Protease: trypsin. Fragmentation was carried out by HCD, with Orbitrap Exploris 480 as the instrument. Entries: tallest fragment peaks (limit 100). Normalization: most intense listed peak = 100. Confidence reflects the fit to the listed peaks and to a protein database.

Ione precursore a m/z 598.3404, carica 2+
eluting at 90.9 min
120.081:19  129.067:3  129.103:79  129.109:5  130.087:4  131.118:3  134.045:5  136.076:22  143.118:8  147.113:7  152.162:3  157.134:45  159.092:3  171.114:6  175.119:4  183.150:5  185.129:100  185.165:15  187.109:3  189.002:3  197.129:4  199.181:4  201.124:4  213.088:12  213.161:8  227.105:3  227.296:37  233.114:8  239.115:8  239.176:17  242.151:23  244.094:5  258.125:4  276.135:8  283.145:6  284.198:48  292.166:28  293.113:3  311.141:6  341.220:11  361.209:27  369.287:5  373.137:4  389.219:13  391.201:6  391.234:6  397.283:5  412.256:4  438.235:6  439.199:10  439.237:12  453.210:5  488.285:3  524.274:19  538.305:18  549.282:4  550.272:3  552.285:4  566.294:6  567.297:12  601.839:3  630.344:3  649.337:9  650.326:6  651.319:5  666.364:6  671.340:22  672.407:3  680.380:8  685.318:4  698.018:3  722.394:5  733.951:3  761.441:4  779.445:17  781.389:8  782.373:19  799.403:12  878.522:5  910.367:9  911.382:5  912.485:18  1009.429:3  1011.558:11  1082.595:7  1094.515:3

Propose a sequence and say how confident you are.
#1 LAVLQFYKVD - 0.99

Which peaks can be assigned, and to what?
120.08 imm. F | 134.05 y1 | 136.08 imm. Y | 143.12 internal-AV-CO | 157.13 a2 | 171.11 internal-AV | 185.13 b2 | 185.17 internal-VL-CO | 213.16 internal-VL | 233.11 y2 | 242.15 internal-LQ | 276.14 internal-QF | 283.15 internal-FY-CO | 284.20 b3 | 292.17 internal-YK | 311.14 internal-FY | 341.22 internal-VLQ | 361.21 y3 | 369.29 a4 | 389.22 internal-LQF | 391.20 y6-H2O(2+) | 391.23 internal-YKV | 397.28 b4 | 412.26 internal-AVLQ | 439.20 internal-QFY | 439.24 internal-FYK | 524.27 y4 | 538.31 internal-FYKV | 552.29 internal-LQFY | 567.30 internal-QFYK | 671.34 y5 | 672.41 b6 | 781.39 y6-H2O | 782.37 y6-NH3 | 799.40 y6 | 912.49 y7 | 1011.56 y8 | 1082.60 y9